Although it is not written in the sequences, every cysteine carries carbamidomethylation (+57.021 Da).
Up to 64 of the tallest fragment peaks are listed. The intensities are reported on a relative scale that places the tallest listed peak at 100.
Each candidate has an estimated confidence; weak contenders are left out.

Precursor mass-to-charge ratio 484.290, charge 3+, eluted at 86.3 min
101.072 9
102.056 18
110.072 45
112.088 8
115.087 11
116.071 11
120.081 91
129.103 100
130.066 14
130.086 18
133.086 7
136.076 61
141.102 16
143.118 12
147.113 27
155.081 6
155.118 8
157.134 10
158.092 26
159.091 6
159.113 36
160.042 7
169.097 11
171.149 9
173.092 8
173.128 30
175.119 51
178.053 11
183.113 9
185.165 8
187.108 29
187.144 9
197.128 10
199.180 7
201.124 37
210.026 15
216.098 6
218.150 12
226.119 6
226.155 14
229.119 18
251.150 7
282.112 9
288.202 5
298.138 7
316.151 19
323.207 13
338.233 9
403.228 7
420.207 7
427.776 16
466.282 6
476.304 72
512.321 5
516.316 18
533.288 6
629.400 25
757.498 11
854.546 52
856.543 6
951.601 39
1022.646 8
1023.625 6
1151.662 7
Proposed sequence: LSVEAPPKILVER (strong)
PTMs: none
Molecular formula: C66H115N17O19
Share of listed intensity explained: 39%
Protein match: IST1 homolog (IST1, P53990)
Residues: 152-164
Taxon: Homo sapiens
Observed mass: 1449.848 Da
Order not fixed by the main ion series: L1-S2, V3-E4, V11-E12
Annotation: 102.06: Imm-E, 112.09: Imm-R-NH3, 158.09: y1-NH3, 173.13: a2, 175.12: y1, 183.11: b2-H2O, 201.12: b2, 298.14: int. EAP, 316.15: int. SVE, 323.21: int. PPK, 403.23: y3, 427.78: y7(2+), 476.30: y8(2+), 516.32: y4, 629.40: y5, 757.50: y6, 854.55: y7, 951.60: y8, 1022.65: y9

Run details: The sample was obtained from Homo sapiens. Sample conditions: material: peripheral blood mononuclear cells; treatment: untreated control; extract: cytoplasmic proteins; method: LC-MS/MS, Q Exactive. Digestion was done with trypsin. The method of fragmentation was HCD.